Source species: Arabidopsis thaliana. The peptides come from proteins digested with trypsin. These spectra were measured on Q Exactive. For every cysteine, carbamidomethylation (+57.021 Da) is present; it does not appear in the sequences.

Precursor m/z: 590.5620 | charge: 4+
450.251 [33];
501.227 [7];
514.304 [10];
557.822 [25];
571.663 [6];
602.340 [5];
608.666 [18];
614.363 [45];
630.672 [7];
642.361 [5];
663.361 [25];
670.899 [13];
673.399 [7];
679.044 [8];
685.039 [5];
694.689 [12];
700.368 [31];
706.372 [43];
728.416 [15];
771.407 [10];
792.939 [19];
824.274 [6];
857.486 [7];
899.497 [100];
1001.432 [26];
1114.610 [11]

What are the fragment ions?
| m/z | ion |
|---|---|
| 673.399 | y5 |
| 899.497 | y7 +PE |
| 450.251 | y7++ |
| 514.304 | y8++ +K |
| 1114.610 | y9 +S |
| 557.822 | y9++ |
| 614.363 | y10++ +L |
| 670.899 | y11++ +L |
| 728.416 | y12++ +D |
| 792.939 | y13++ +E |
| 571.663 | y14+++ +K |
| 663.361 | y16+++ +M[+15.9949]Q |
| 706.372 | y17+++ +E |
| 1001.432 | b8-H2O |
| 501.227 | b8-H2O++ |

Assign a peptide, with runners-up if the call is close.
EIEM[+15.9949]QKEDLLSKPEQIREK 0.99

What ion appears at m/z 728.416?
The signal at m/z 728.416 is annotated y12++: the last 12 residues (DLLSKPEQIREK), charge 2+.

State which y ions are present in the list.
y5, y7, y8, y9, y10, y11, y12, y13, y14, y16 and y17.